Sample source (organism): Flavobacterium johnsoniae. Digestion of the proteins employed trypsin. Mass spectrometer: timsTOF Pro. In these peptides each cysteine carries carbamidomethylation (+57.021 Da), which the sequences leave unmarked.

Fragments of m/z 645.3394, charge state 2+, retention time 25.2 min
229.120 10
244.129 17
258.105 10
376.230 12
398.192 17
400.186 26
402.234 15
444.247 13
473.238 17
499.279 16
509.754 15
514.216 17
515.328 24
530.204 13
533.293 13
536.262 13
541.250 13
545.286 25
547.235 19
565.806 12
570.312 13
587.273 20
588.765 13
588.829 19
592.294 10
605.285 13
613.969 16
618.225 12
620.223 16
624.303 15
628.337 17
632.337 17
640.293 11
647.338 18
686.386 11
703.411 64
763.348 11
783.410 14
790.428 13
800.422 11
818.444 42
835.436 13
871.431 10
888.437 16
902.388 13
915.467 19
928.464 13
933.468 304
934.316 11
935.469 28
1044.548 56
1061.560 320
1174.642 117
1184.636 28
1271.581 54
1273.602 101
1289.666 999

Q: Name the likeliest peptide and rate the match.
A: DLKDDSTILNR
Assignment confidence: very high

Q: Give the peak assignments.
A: b2 at 229.120; y4 at 515.328; b5 at 587.273; y6-NH3 at 686.386; y6 at 703.411; y7-H2O at 800.422; y7 at 818.444; b8 at 888.437; y8-H2O at 915.467; y8 at 933.468; y9-NH3 at 1044.548; y9 at 1061.560; y10 at 1174.642

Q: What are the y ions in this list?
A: y4, y6, y7, y8, y9 and y10.

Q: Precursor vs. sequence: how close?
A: Computed m/z 645.3384, giving +1.5 ppm error.

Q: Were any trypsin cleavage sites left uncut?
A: 1: after K3.

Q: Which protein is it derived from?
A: Phytoene/squalene synthetase (SAMN05444388_10340, A0A1M5KE82), residues 174 to 184.